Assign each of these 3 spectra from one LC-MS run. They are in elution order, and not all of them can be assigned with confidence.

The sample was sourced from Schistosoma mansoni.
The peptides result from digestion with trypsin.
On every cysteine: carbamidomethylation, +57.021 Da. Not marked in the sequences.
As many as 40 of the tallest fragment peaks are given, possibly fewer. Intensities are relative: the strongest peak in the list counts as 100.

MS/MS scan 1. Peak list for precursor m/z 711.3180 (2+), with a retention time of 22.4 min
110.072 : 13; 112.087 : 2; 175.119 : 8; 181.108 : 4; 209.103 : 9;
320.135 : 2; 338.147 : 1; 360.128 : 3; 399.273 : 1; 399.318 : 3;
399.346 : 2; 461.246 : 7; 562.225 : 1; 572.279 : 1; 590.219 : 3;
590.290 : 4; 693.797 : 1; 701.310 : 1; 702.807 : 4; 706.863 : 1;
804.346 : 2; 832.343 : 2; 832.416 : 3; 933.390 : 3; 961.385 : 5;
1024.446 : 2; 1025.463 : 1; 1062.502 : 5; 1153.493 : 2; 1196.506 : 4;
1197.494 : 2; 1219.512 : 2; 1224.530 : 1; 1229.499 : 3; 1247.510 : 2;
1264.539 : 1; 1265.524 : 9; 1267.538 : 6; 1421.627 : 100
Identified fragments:
m/z 110.07: imm H
m/z 112.09: imm R-NH3
m/z 175.12: y1
m/z 181.11: a2
m/z 209.10: b2
m/z 360.13: b3
m/z 461.25: y4
m/z 562.23: a5
m/z 572.28: y5-H2O
m/z 590.22: b5
m/z 590.29: y5
m/z 702.81: precursor-NH3^2
m/z 804.35: a7
m/z 832.34: b7
m/z 832.42: y7
m/z 933.39: a8
m/z 961.39: b8
m/z 1062.50: y9
m/z 1196.51: y10-NH3
m/z 1219.51: a11
m/z 1229.50: b11-H2O
m/z 1247.51: b11
m/z 1267.54: y11-NH3
m/z 1421.63: precursor
Match: HAETELEEAQSR with a sodium ion in place of a proton (+21.982 Da) (unlocalised), 90%

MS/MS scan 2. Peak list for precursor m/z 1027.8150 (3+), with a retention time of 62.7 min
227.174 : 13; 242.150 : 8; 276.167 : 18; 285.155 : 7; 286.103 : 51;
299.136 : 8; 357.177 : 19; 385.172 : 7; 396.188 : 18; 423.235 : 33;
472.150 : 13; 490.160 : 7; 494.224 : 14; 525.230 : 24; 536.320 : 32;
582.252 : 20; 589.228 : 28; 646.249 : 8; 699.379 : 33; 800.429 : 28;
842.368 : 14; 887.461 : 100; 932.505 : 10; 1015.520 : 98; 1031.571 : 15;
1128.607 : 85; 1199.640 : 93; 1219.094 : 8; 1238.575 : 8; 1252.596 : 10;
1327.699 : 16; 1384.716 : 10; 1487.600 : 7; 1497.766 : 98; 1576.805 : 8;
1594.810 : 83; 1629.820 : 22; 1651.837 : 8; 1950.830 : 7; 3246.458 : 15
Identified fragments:
m/z 242.15: int LQ
m/z 276.17: y2
m/z 286.10: int P[Oxidation]GD
m/z 299.14: int P[Oxidation]GQ
m/z 385.17: int P[Oxidation]GDV
m/z 396.19: int PP[Oxidation]GQ
m/z 423.24: y3
m/z 472.15: b5-H2O
m/z 490.16: b5
m/z 494.22: int PP[Oxidation]GPE
m/z 525.23: b6-CH4SO
m/z 536.32: y4
m/z 582.25: b7-CH4SO
m/z 589.23: b6
m/z 646.25: b7
m/z 699.38: y5
m/z 800.43: y6
m/z 887.46: y7
m/z 1015.52: y8
m/z 1128.61: y9
m/z 1199.64: y10
m/z 1327.70: y11
m/z 1384.72: y12
m/z 1487.60: b16
m/z 1497.77: y13
m/z 1576.81: y14-H2O
m/z 1594.81: y14
m/z 1651.84: y15
Match: GM[Oxidation]P[Oxidation]GDVGPP[Oxidation]GPEGFSGPP[Oxidation]GQALQSTYLFTR, 65%

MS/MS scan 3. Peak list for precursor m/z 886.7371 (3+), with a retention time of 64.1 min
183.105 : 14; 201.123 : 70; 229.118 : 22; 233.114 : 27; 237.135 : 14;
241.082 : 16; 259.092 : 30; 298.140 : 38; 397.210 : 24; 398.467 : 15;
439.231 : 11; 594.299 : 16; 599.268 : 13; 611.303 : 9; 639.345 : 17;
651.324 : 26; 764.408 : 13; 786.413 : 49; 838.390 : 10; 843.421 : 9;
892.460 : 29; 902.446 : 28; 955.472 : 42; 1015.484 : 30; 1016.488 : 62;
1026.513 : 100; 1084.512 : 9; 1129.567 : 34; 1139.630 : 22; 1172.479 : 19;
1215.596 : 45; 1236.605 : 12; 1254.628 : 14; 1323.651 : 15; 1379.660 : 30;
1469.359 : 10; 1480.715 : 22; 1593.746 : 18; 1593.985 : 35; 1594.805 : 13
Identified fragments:
m/z 201.12: a2
m/z 229.12: b2
m/z 233.11: y2
m/z 955.47: b9
m/z 1084.51: b10
m/z 1236.61: b12-H2O
m/z 1254.63: b12
Match: EVPSN[Deamidated]GLEKEVAPAEVVDDGMEEVD, 55%